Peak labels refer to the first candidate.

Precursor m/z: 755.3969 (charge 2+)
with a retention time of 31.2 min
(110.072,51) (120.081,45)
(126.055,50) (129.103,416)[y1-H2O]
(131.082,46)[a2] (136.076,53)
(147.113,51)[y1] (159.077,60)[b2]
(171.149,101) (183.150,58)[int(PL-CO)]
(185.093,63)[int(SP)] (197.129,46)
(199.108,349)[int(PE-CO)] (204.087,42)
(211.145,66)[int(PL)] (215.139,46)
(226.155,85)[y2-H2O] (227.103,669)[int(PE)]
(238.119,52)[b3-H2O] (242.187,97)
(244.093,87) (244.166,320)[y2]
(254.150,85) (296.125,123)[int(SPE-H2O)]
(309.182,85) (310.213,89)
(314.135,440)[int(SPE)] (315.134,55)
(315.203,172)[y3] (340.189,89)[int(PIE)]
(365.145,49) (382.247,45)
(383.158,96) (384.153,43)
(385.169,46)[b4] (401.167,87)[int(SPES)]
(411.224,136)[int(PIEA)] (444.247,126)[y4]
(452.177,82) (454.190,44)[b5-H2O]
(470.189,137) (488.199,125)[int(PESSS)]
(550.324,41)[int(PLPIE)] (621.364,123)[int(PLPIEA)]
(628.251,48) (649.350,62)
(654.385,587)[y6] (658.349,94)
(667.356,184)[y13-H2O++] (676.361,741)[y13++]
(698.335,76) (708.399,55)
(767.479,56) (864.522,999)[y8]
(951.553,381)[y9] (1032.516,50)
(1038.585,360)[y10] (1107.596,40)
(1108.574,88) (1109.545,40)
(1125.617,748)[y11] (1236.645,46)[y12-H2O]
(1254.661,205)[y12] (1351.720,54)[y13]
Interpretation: ASPESSSPLPIEAPK (prob. 99%)
Mods: none
Formula: C66H108N16O24
Monoisotopic mass: 1508.7722 Da
Error: +4.6 ppm
Share of listed intensity explained: 80%
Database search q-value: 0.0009
Stretches of unproven order: A1-S2, P8-L9, P10-I11

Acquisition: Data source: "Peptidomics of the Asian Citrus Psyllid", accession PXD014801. The sample analysed here came from Diaphorina citri. Proteolytic digestion was not part of the sample preparation. For these measurements the instrument was Orbitrap Fusion Lumos.